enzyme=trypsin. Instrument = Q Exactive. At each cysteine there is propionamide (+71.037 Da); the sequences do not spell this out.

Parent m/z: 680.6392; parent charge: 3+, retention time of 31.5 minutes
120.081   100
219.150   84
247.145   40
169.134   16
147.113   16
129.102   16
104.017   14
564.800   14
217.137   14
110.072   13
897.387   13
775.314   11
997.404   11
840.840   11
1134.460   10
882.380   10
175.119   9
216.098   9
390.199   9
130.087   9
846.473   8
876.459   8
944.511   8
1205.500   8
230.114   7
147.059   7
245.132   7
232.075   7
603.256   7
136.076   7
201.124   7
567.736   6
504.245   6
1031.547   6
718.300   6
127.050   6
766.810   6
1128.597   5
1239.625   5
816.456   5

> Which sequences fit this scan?
FVLMNTEAHDCGFNGGEK 99%

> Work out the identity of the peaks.
110.072 = imm H | 120.081 = imm F | 129.102 = y1-H2O | 130.087 = y1-NH3 | 147.113 = y1 | 216.098 = int(NT) | 217.137 = int(LM-CO) | 219.150 = a2 | 232.075 = int(CG) | 245.132 = int(LM) | 247.145 = b2 | 390.199 = y4 | 504.245 = y5 | 567.736 = y10^2 | 603.256 = y11^2 | 718.300 = y13^2 | 766.810 = y14-NH3^2 | 775.314 = y14^2 | 840.840 = y15^2 | 882.380 = y8 | 897.387 = y16^2 | 997.404 = y9 | 1134.460 = y10 | 1205.500 = y11